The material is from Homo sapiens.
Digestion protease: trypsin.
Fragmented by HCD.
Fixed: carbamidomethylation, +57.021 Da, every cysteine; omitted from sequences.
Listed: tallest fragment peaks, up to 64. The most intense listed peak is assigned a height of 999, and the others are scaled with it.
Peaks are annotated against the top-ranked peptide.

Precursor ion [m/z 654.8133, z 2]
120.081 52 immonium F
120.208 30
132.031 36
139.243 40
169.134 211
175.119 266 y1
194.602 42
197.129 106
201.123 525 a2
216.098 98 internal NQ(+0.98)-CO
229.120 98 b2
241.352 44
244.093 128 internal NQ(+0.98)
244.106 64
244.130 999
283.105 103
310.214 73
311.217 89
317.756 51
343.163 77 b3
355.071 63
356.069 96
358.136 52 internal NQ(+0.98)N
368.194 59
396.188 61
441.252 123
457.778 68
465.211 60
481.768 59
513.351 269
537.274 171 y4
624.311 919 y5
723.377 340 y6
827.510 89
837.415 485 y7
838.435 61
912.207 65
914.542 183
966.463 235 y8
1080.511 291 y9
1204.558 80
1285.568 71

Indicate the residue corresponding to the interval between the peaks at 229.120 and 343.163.
Gap of 114.043 observed, consistent with residue mass 114.043 for asparagine (N).

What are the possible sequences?
#1 DLNQ(+0.98)NVSSFQR - confident

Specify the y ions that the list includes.
y1, y4, y5, y6, y7, y8 and y9.

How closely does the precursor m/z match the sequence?
The theoretical value, m/z 654.8126, yields a relative error of +1.1 ppm.

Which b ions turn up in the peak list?
b2 and b3.